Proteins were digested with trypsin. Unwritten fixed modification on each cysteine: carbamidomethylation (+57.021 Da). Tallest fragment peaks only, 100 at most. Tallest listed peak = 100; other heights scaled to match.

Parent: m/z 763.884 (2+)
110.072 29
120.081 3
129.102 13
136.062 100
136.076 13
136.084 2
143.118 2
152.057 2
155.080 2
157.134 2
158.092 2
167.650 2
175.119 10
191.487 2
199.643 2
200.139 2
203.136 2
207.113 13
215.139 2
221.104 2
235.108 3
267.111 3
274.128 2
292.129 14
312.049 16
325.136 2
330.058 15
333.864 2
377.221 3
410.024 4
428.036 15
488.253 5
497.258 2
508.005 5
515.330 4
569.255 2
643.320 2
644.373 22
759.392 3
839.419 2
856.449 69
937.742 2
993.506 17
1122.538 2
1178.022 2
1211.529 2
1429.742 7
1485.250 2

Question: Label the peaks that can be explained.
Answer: 110.072 (Imm-H), 136.076 (Imm-Y), 158.092 (y1-NH3), 175.119 (y1), 207.113 (a2), 235.108 (b2), 292.129 (b3), 488.253 (y9-H2O++), 497.258 (y9++), 515.330 (y5), 569.255 (int(PDEGVA)), 644.373 (y6), 759.392 (y7), 839.419 (y8-NH3), 856.449 (y8), 993.506 (y9), 1122.538 (y10)

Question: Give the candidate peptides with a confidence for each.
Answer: AYGIEHPDEGVALR (firm, 99%)

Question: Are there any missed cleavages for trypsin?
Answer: Count: 0.

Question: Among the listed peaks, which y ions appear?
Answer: y1, y5, y6, y7, y8, y9 and y10.